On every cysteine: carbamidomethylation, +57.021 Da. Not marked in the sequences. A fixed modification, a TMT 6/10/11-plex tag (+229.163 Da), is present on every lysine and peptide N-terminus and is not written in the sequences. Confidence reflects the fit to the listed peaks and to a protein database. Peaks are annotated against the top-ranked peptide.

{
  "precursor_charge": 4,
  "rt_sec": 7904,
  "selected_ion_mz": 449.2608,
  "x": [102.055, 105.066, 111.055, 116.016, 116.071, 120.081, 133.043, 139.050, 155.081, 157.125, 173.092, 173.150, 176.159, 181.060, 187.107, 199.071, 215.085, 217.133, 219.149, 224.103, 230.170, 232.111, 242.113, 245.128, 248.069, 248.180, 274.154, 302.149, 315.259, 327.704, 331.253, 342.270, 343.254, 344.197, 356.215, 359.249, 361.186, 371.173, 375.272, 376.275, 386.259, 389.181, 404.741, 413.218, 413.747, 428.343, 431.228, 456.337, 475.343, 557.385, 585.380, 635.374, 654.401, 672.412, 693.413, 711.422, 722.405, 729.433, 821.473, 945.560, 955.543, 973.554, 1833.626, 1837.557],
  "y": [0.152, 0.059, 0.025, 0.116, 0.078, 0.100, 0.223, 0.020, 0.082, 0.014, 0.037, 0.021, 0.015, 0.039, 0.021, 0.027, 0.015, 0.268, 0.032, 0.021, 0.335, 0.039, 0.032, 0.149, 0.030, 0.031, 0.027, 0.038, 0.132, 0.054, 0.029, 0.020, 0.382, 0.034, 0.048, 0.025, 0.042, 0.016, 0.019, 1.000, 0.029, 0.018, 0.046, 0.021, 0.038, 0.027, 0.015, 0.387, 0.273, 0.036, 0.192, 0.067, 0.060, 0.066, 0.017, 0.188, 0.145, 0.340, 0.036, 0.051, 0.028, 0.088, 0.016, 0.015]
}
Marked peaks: y_1 +K = 376.275, y_2 +V = 475.343, y_3 +C = 635.374, y_4 +S = 722.405, y_5 +V = 821.473, b_1 +I = 343.254, b_2 +L = 456.337, b_3 +E = 585.380, b_4 +S = 672.412, b_5 +G = 729.433, b_7 +PF = 973.554, y_1-NH3 = 359.249, b_4-H2O = 654.401, b_5-H2O = 711.422, b_7-H2O = 955.543, a_1 = 315.259, a_2 = 428.343, a_3 = 557.385, a_7 = 945.560, internal GP = 155.081, internal VS = 187.107, internal PF-CO = 217.133, internal SGP-H2O = 224.103, internal SGP = 242.113, internal PF = 245.128, internal SC = 248.069, internal GPF = 302.149, internal PFV = 344.197, internal SGPF = 389.181, internal PFVS = 431.228, E immonium = 102.055, F immonium = 120.081, C(cam) immonium = 133.043, intact tag = 230.170
Matches:
#1 ILESGPFVSCVK [99%]
Modified residues: only the fixed ones
Elemental formula: C76[13C]8H138N16[15N]2O22S
Calculated monoisotopic mass: 1793.0163 Da
Error: -1.2 ppm
Intensity explained: 83%
Protein match: Serotransferrin (TF, Q29443)

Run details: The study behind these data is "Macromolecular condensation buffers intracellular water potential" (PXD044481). Material from Mus musculus was analysed. Sample conditions: material: primary lung fibroblasts; tmt channels: control, hypoosmotic, hyperosmotic, low temperature, high temperature (duplicates) mixed in one run. Digestion enzyme: trypsin. Mass spectrometer Q Exactive, fragmentation HCD.